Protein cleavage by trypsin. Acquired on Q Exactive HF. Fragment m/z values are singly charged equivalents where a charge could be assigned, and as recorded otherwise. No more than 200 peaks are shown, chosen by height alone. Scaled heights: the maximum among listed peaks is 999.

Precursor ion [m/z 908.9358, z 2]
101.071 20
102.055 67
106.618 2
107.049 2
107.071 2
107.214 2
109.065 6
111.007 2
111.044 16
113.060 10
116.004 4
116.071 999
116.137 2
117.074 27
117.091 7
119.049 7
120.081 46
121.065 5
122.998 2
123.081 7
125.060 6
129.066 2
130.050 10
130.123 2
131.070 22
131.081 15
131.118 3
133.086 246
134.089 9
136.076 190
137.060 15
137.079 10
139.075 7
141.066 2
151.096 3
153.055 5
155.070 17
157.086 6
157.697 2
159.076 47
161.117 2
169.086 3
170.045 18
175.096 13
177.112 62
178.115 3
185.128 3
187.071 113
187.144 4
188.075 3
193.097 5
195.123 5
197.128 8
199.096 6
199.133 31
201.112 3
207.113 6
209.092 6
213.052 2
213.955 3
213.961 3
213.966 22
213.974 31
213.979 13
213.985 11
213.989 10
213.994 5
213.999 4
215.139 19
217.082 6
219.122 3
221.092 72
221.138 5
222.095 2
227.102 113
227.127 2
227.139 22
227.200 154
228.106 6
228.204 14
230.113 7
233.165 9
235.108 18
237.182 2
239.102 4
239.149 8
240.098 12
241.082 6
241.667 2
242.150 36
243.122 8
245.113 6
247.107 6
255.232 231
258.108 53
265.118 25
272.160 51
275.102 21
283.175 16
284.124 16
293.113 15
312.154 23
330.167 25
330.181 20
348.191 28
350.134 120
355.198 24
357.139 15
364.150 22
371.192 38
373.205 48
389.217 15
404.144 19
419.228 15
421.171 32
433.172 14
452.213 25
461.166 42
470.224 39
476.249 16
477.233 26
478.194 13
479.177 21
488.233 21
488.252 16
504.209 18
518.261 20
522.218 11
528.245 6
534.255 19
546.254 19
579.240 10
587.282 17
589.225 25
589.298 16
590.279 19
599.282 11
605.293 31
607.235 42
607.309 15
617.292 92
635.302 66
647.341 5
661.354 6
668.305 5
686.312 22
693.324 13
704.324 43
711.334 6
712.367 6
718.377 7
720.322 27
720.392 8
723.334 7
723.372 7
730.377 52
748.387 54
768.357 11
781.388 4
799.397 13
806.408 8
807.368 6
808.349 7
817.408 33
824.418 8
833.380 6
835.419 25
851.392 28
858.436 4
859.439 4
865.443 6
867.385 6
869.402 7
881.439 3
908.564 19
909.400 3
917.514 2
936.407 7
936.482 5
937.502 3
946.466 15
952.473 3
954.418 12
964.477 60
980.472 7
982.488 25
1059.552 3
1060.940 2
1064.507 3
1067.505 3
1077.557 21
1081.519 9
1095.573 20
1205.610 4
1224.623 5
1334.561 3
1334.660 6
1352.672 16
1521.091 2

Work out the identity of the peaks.
116.071: y1 +P
245.113: y2 +E
159.076: b2 +SA
272.160: b3 +L
373.205: b4 +T
488.233: b5 +D
635.302: b6 +F
748.387: b7 +L
835.419: b8 +S
982.488: b9 +F
1095.573: b10 +L
1352.672: b12 +QE
227.102: y2-H2O
284.124: y3-H2O
141.066: b2-H2O
355.198: b4-H2O
470.224: b5-H2O
617.292: b6-H2O
730.377: b7-H2O
817.408: b8-H2O
964.477: b9-H2O
1077.557: b10-H2O
1205.610: b11-H2O
1334.660: b12-H2O
131.081: a2
607.309: a6
720.392: a7
185.128: int AL
187.071: int GE
187.144: int LT-CO
193.097: int YG-CO
197.128: int LT-H2O
207.113: int SF-CO
215.139: int LT
217.082: int TD
221.092: int YG
230.113: int QE-CO
235.108: int SF
240.098: int QE-H2O
242.150: int LQ
258.108: int QE
265.118: int EY-CO
275.102: int EY-H2O
293.113: int EY
312.154: int LTD-H2O
330.167: int LTD
330.181: int FLS-H2O
348.191: int FLS
350.134: int EYG
364.150: int TDF
371.192: int LQE
389.217: int FLQ
421.171: int QEY
476.249: int SFLQ
477.233: int LTDF
478.194: int QEYG
479.177: int EYGE
518.261: int FLQE
534.255: int LQEY
101.071: Imm-Q
102.055: Imm-E
120.081: Imm-F
136.076: Imm-Y
117.074: y1 isotope
137.079: Imm-Y isotope
188.075: int GE isotope
222.095: int YG isotope

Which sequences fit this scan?
#1 SALTDFLSFLQEYGEP 99%

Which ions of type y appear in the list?
y1 and y2.